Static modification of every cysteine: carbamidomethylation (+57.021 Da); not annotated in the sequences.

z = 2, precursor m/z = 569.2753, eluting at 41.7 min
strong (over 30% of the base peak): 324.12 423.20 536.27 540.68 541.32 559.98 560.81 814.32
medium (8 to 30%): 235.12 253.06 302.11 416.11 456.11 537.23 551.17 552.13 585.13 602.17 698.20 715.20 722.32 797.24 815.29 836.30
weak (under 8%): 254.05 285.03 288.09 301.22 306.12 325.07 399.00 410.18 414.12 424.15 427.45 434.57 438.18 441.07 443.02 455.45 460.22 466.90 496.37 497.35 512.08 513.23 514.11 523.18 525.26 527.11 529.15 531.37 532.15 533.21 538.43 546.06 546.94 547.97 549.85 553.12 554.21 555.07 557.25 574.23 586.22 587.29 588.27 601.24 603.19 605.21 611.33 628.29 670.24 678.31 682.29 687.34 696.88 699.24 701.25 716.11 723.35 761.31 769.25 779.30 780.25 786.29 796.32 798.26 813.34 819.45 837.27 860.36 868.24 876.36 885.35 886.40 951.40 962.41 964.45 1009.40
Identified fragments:
y(2) +PH	253.06
y(3) +A	324.12
y(4) +V	423.20
y(5) +I	536.27
y(6) +W	722.32
y(7) +N	836.30
y(8) +D	951.40
b(2) +WD	302.11
b(3) +N	416.11
b(4) +W	602.17
b(5) +I	715.20
b(6) +V	814.32
b(7) +A	885.35
y(2)-H2O	235.12
y(3)-H2O	306.12
b(3)-NH3	399.00
b(4)-NH3	585.13
b(5)-NH3	698.20
b(6)-H2O	796.32
b(6)-NH3	797.24
b(8)-H2O	964.45
precursor-H2O²⁺	559.98
y(4) M+1	424.15
y(5) M+1	537.23
b(4)-NH3 M+1	586.22
b(4) M+1	603.19
b(5)-NH3 M+1	699.24
b(5) M+1	716.11
y(6) M+1	723.35
b(6)-NH3 M+1	798.26
b(6) M+1	815.29
y(7) M+1	837.27
b(7) M+1	886.40
Top hit: WDNWIVAPH (0.99)
Elemental formula: C55H72N14O13; Theoretical neutral mass: 1136.5403 Da; Intensity explained: 50%; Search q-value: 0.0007; Precursor neutral mass: 1136.536 Da

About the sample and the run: Sample details: run type: standard; material: synthetic tryptic peptide pool. Instrument: Orbitrap Fusion ETD, CID. Fragments were measured at unit resolution, so match them within 0.5 m/z. The peptides are synthetic standards.